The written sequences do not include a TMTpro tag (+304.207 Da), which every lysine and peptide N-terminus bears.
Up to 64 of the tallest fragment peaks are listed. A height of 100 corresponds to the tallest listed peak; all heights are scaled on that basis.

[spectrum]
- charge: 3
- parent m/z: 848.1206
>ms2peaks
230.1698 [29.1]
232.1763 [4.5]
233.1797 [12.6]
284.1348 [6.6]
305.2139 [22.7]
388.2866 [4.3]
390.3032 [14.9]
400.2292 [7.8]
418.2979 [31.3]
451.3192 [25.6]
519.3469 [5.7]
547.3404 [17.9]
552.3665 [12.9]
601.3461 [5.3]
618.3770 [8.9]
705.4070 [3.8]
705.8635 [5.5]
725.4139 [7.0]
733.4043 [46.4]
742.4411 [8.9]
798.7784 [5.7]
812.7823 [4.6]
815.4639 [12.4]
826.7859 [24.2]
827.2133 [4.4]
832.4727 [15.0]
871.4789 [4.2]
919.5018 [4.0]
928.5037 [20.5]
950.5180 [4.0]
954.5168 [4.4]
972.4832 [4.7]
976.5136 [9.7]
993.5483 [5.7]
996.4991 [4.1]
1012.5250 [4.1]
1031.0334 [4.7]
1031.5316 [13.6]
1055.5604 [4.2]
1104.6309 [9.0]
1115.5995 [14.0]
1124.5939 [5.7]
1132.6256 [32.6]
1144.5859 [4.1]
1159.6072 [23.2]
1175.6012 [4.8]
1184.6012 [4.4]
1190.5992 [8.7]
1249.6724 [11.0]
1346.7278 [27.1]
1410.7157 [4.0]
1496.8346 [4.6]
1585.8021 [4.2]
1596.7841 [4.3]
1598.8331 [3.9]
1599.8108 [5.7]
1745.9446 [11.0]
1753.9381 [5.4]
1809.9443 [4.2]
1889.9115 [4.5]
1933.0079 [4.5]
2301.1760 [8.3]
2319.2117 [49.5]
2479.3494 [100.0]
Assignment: LEADVSGRPPPTM[+15.9949]EW[+3.9949]TK
How sure: 0.60
Other possibilities: LEADVSGRP[+15.9949]PPTMEW[+3.9949]TK (0.10); LEADVSGRPP[+15.9949]PTMEW[+3.9949]TK (0.10); LEADVSGRPPP[+15.9949]TMEW[+3.9949]TK (0.10)
Source protein: Titin (Ttn, A2ASS6); Position in protein: 23270-23286; Organism: Mus musculus; Precursor neutral mass: 2541.340 Da
Labelled peaks for the leading candidate:
- 733.4043: b4
- 1132.6256: b8
- 418.2979: b1
- 1346.7278: y9-CH4SO
- 451.3192: y1
- 826.7859: precursor-CH4SO+++
- 305.2139: cleaved tag
- 547.3404: b2
- 832.4727: b5
- 390.3032: a1
- 1115.5995: b8-NH3
- 552.3665: y2
- 1249.6724: y8-CH4SO
- 1745.9446: y13-CH4SO
- 1104.6309: a8
- 742.4411: y3
- 618.3770: b3
- 400.2292: int(VSGR)
- 725.4139: y3-NH3
- 519.3469: a2
- 705.8635: y9++
- 954.5168: y5-CH4SO
- 1055.5604: y6-CH4SO
- 871.4789: y4
- 1809.9443: y13
- 1410.7157: y9
- 919.5018: b6
- 705.4070: a4

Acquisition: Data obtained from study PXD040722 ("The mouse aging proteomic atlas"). Organism: Mus musculus. Recorded for this sample: strain: C57BL/6J; genotype: wild type; mixed in run: ages 6, 15, 24 and 30 months. The proteins were cleaved with trypsin. Mass spectrometer used: Orbitrap Fusion Lumos.